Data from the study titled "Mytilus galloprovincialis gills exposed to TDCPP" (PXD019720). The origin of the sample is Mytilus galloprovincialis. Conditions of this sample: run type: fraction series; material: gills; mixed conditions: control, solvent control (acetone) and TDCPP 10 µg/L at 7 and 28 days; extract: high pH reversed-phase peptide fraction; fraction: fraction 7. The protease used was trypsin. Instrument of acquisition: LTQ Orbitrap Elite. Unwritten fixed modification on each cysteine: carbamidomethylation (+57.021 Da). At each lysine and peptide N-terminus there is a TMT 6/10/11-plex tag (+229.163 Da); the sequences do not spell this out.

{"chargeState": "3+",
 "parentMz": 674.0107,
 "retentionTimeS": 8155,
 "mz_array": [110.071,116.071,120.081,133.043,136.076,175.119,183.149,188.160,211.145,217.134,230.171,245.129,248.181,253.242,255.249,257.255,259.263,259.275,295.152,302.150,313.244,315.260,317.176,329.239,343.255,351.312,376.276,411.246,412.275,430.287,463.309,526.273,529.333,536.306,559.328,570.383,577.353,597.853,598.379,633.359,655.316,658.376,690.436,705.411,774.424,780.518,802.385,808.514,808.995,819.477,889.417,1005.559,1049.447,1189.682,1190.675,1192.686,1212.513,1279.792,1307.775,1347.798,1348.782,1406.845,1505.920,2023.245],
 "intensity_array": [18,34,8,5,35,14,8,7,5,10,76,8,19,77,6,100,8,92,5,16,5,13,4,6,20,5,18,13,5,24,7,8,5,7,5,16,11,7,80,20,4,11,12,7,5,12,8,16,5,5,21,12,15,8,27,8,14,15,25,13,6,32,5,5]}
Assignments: 175.119 [y1], 411.246 [y3], 526.273 [y4], 655.316 [y5], 802.385 [y6], 889.417 [y7], 1049.447 [y8], 1212.513 [y9], 343.255 [b1], 430.287 [b2], 598.379 [b4], 808.514 [b6], 295.152 [y2-NH3], 412.275 [b2-H2O], 315.260 [a1], 570.383 [a4], 780.518 [a6], 110.071 [Imm-H], 120.081 [Imm-F], 133.043 [Imm-C(cam)], 136.076 [Imm-Y], 230.171 [intact tag]
Potential peptides: {"ISPAPLYCSFEDVHR": "high, 99%"}
Elemental formula: C88[13C]4H139N22[15N]O26S; Calculated monoisotopic mass: 2019.0087 Da; Error: +0.8 ppm; Backbone bonds with an ion: 11 of 14; Species: Mytilus galloprovincialis; Observed mass: 2019.010 Da; Order not fixed by the main ion series: P3-A4, P5-L6, V13-H14